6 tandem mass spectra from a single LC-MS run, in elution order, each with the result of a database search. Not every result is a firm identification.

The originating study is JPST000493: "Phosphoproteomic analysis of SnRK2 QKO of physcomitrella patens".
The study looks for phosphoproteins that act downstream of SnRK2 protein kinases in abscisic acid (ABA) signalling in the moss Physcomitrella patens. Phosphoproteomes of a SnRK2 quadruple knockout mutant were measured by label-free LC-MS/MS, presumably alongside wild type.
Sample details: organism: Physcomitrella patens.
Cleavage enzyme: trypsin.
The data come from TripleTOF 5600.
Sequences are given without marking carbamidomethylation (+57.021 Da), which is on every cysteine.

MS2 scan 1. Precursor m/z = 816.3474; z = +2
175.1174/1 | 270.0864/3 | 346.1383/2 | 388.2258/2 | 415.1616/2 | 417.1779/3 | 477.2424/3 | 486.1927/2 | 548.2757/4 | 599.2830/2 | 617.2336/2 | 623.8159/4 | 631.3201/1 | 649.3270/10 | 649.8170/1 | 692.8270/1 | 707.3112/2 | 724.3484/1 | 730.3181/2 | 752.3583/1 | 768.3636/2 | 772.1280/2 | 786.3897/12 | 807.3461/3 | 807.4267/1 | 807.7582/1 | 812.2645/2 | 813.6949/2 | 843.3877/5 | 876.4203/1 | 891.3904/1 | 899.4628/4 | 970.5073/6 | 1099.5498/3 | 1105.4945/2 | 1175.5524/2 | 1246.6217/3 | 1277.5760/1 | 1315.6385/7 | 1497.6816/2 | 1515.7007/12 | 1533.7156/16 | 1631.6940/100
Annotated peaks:
175.1174	y(1)
477.2424	y(4)
548.2757	y(5)
623.8159	y(11)^2
631.3201	y(6)-H2O
649.3270	y(6)
707.3112	y(12)^2
768.3636	y(7)-H2O
786.3897	y(7)
807.3461	precursor-H2O^2
899.4628	y(8)
970.5073	y(9)
1099.5498	y(10)
1246.6217	y(11)
1315.6385	y(12)-H3PO4
1631.6940	precursor
Assignment: MSS(ph)FEALHTATNSR (prob. 95%)
Formula: C64H103N20O26PS

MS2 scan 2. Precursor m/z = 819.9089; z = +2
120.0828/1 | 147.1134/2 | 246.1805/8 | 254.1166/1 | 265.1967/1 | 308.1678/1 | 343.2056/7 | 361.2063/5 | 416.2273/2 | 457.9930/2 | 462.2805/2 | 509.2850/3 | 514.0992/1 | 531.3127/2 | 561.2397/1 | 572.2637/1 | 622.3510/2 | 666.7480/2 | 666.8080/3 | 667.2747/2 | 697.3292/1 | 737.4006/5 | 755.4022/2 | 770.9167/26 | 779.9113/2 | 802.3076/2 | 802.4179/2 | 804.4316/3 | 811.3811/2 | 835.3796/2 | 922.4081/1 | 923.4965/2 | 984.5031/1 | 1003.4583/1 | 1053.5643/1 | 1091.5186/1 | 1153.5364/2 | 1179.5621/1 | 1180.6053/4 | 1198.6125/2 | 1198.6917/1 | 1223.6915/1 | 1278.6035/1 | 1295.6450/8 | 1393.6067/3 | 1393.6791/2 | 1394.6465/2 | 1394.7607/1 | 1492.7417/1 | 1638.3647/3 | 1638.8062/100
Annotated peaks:
147.1134	y(1)
246.1805	y(2)
343.2056	b(3)
361.2063	y(3)
509.2850	b(5)-H3PO4
531.3127	y(5)
697.3292	b(13)^2
737.4006	b(7)-H3PO4
770.9167	precursor-H3PO4^2
804.4316	y(8)
811.3811	precursor-NH3^2
835.3796	b(7)
922.4081	b(8)
923.4965	b(9)-H3PO4
1003.4583	b(9)-H2O
1179.5621	b(11)
1198.6125	y(12)-H3PO4
1278.6035	b(12)
1295.6450	b(13)-H3PO4
1638.8062	precursor
Assignment: VSRPS(ph)LDSVSAVDVK (prob. 95%)
Formula: C66H116N19O27P
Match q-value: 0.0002

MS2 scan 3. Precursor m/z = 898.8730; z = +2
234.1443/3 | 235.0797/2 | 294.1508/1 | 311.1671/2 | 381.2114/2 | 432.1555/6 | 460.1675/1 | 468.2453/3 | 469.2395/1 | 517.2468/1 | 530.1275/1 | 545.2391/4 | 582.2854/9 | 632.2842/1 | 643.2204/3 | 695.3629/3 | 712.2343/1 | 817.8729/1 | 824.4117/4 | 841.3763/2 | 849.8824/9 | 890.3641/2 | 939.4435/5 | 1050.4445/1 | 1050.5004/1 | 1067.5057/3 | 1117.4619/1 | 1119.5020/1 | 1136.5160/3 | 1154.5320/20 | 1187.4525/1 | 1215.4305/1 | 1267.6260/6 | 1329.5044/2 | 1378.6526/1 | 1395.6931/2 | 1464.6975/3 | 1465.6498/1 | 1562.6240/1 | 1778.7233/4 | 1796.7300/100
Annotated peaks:
234.1443	y(2)
381.2114	y(3)
432.1555	b(4)-H3PO4
460.1675	internal SQDE
468.2453	y(4)
530.1275	b(4)
545.2391	b(5)-H3PO4
582.2854	y(5)
643.2204	b(5)
695.3629	y(6)
712.2343	b(6)-H2O
824.4117	y(7)
849.8824	precursor-H3PO4^2
890.3641	precursor-NH3^2
939.4435	y(8)
1067.5057	y(9)
1117.4619	b(10)-H3PO4
1136.5160	y(10)-H2O
1154.5320	y(10)
1267.6260	y(11)
1329.5044	b(11)
1378.6526	y(12)-NH3
1395.6931	y(12)
1464.6975	y(13)-H3PO4
1465.6498	b(13)-H3PO4
1796.7300	precursor
Assignment: SM(ox)S(ph)QLSQDEINSFSK (prob. 80%) or S(ph)M(ox)SQLSQDEINSFSK (prob. 20%)
Positional isomers that this scan does not fully resolve.

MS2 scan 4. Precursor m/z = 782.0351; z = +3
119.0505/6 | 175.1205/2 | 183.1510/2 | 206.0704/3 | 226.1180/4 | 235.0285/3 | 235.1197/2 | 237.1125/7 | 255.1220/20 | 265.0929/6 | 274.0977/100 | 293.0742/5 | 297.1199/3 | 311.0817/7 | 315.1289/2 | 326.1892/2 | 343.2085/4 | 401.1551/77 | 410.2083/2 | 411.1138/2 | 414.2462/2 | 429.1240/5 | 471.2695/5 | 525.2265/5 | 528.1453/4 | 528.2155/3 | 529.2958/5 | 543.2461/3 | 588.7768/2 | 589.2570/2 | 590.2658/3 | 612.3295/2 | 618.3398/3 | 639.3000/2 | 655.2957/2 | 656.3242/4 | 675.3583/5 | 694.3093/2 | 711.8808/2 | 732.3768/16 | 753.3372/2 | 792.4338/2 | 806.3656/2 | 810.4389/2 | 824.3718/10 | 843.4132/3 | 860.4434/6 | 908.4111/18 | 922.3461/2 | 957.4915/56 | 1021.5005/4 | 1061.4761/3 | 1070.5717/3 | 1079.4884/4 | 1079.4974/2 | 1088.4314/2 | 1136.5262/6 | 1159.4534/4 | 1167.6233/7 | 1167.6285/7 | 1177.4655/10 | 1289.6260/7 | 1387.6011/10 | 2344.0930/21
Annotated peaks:
175.1205	y(1)
226.1180	internal GAP
343.2085	y(3)
414.2462	y(4)
471.2695	y(5)
588.7768	b(12)-H3PO4^2
618.3398	y(6)
675.3583	y(7)
694.3093	b(13)^2
711.8808	y(15)^2
732.3768	y(8)
753.3372	b(7)-H3PO4
824.3718	b(8)-H3PO4
843.4132	y(9)-NH3
860.4434	y(9)
922.3461	b(8)
957.4915	y(10)
1070.5717	y(11)
1079.4884	b(11)-H3PO4
1088.4314	b(10)-H2O
1159.4534	b(11)-H2O
1167.6285	y(12)
1177.4655	b(11)
1289.6260	b(13)-H3PO4
1387.6011	b(13)
2344.0930	precursor
Assignment: FS(ph)PHTNSAPSAPLPQGGFGAPAR (prob. 45%) or FSPHTNS(ph)APSAPLPQGGFGAPAR (prob. 40%) or FSPHT(ph)NSAPSAPLPQGGFGAPAR (prob. 10%)
Positional isomers that this scan does not fully resolve.

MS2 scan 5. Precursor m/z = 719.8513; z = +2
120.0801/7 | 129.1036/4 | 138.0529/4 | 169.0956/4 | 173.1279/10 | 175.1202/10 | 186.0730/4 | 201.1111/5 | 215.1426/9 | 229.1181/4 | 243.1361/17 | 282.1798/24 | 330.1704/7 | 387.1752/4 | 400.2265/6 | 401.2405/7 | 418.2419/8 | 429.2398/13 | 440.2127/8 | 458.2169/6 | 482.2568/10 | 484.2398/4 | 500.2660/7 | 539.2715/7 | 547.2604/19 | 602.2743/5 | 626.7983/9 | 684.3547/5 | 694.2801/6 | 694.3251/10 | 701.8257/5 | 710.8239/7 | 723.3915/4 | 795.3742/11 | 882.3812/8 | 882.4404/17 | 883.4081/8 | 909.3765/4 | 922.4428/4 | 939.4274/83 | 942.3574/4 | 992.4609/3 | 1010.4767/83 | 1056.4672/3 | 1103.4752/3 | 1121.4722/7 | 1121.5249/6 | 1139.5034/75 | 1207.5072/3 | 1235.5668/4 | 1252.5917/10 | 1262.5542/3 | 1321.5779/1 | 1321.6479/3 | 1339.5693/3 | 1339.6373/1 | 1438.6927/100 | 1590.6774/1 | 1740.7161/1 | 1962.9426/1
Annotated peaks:
120.0801	imm. F
169.0956	b(2)-H2O
175.1202	y(1)
282.1798	b(3)-H2O
401.2405	a(4)
429.2398	b(4)
482.2568	b(5)-H2O
500.2660	b(5)
547.2604	y(4)
626.7983	y(11)^2
694.3251	y(5)
795.3742	y(6)
939.4274	y(8)
992.4609	y(9)-H2O
1010.4767	y(9)
1139.5034	y(10)
1235.5668	y(11)-NH3
1252.5917	y(11)
1339.6373	y(12)
1438.6927	precursor
Assignment: VSIEAGSTFGWER (prob. 99%)
Formula: C64H95N17O21
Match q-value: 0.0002

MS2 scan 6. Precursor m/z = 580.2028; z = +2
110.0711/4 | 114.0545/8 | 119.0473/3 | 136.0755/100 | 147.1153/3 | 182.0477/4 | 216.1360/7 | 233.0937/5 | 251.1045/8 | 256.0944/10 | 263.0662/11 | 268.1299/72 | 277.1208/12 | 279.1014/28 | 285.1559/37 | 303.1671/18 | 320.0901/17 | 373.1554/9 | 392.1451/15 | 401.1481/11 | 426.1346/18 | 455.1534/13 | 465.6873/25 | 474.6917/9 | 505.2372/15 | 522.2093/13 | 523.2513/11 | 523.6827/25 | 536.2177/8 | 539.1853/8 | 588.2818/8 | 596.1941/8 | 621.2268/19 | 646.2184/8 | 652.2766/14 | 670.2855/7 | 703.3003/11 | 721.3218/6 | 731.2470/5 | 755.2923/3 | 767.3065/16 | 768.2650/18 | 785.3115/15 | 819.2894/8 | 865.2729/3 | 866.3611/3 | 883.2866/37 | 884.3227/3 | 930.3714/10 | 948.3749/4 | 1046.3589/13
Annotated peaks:
114.0545	b(1)
136.0755	imm. Y
147.1153	y(1)
216.1360	y(2)-H3PO4
233.0937	internal YS-H2O
251.1045	internal YS
277.1208	b(2)
303.1671	y(3)-H3PO4
320.0901	internal DM(ox)G
392.1451	b(3)
401.1481	y(3)
426.1346	internal YDM(ox)
474.6917	y(8)-H3PO4^2
523.2513	y(5)-H3PO4
523.6827	y(8)^2
539.1853	b(4)
596.1941	b(5)
621.2268	y(5)
670.2855	y(6)-H3PO4
768.2650	y(6)
785.3115	y(7)-H3PO4
819.2894	y(7)-CH4SO
865.2729	y(7)-H2O
883.2866	y(7)
948.3749	y(8)-H3PO4
1046.3589	y(8)
Assignment: (ac)-AYDM(ox)GYSS(ph)K (prob. 80%) or (ac)-AYDM(ox)GYS(ph)SK (prob. 15%)
Positional isomers that this scan does not fully resolve.